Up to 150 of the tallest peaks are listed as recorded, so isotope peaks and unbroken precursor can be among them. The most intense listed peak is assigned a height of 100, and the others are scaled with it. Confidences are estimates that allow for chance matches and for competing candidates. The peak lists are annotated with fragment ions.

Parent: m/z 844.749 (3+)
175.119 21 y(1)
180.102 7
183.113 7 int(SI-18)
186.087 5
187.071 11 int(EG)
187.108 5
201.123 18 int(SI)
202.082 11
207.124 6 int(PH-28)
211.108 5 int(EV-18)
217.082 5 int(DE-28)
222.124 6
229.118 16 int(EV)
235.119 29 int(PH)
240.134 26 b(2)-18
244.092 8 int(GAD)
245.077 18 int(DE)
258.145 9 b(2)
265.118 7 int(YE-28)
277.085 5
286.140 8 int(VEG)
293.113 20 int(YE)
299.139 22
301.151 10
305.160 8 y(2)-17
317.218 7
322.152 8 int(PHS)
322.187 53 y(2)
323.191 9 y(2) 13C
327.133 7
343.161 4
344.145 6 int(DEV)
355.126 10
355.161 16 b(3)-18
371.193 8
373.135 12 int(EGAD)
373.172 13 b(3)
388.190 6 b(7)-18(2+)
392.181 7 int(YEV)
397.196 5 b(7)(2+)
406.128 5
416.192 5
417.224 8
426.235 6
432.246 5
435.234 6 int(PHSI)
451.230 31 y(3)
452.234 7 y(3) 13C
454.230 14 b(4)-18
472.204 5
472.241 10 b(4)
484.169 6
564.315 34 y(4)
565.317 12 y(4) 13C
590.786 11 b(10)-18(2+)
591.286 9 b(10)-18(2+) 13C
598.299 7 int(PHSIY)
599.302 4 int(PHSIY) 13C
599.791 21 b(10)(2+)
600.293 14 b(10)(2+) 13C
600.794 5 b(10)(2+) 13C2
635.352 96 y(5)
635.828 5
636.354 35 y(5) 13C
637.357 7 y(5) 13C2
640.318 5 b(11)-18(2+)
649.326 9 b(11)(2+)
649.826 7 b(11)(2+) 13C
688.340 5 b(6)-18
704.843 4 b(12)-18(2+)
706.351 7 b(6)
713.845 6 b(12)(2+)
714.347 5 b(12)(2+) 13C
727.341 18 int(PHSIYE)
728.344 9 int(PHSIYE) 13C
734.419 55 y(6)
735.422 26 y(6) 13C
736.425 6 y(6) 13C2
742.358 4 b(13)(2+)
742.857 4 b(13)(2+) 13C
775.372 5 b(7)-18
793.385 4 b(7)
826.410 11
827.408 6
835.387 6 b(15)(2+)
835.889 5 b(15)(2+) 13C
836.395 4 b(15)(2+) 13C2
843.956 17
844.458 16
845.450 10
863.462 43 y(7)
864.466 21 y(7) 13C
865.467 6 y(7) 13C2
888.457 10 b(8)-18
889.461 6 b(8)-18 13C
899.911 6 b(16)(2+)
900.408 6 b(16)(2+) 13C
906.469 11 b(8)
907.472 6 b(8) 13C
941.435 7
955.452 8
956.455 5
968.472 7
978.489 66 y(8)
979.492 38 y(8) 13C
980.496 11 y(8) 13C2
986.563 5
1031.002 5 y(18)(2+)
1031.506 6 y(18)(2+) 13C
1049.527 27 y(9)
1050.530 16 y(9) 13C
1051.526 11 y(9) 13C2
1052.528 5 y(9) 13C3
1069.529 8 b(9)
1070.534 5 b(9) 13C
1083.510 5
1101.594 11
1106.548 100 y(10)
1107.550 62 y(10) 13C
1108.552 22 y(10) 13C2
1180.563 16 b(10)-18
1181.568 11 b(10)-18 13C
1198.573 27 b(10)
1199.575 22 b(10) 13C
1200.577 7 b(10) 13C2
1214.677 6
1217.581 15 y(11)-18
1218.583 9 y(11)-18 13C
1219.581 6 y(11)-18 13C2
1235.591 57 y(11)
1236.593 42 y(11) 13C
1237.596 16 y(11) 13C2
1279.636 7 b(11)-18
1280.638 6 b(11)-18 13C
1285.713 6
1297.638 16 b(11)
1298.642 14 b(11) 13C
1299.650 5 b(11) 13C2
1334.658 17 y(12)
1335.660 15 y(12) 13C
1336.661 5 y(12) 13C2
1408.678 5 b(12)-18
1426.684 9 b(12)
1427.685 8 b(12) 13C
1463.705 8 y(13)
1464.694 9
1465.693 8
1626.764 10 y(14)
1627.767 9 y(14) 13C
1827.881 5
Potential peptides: {"EKDVPHSIYEVEGADEVAIEFR": 0.99}
Chemical formula: C112H170N28O39 | Theoretical neutral mass: 2531.2180 Da | Matched intensity: 86% | Bonds covered: 19 of 21 | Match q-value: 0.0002 | Measured neutral mass: 2531.225 Da | Stretches of unproven order: E1-K2, P5-H6

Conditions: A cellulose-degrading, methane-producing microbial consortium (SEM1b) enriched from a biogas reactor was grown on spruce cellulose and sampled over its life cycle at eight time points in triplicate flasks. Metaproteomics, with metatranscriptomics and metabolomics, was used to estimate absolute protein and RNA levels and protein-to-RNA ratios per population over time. Experimental condition: organism: SEM1b microbial consortium (Ruminiclostridium thermocellum, Coprothermobacter proteolyticus, Methanothermobacter thermautotrophicus and others); material: cells from culture; medium: spruce cellulose medium; time: 23 h. Enzyme used for proteolysis: trypsin. Note that the data were acquired on Q Exactive with HCD fragmentation.